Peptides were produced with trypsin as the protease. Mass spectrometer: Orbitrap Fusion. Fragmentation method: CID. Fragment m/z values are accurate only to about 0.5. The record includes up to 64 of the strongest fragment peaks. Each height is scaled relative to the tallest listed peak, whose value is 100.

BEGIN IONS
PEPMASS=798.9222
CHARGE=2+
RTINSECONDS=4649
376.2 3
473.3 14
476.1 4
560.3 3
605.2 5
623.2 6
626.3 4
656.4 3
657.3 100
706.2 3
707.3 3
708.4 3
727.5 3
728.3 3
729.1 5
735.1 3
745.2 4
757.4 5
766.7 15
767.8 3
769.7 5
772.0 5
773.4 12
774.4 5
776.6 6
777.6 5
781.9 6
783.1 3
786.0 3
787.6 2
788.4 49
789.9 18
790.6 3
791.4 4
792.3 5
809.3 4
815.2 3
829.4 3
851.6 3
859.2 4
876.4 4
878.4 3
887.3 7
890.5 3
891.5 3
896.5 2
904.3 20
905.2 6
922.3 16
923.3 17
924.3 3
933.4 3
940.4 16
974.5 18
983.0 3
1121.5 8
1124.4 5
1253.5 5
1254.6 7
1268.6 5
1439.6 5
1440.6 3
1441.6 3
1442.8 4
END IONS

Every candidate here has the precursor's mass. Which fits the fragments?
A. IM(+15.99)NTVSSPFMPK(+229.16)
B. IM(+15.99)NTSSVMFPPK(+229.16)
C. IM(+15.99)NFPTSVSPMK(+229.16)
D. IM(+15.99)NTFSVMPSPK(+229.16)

Answer: D (IM(+15.99)NTFSVMPSPK(+229.16)).

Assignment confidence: 99%
What each peak is: 376.2 y1, 473.3 y2, 560.3 y3, 657.3 y4, 788.4 y5, 974.5 y7, 1121.5 y8, 476.1 b4, 623.2 b5, 809.3 b7, 940.4 b8, 1124.4 b10, 605.2 b5-H2O, 792.3 b7-NH3, 922.3 b8-H2O, 923.3 b8-NH3, 789.9 precursor-H2O 2+, 924.3 b8-NH3 isotope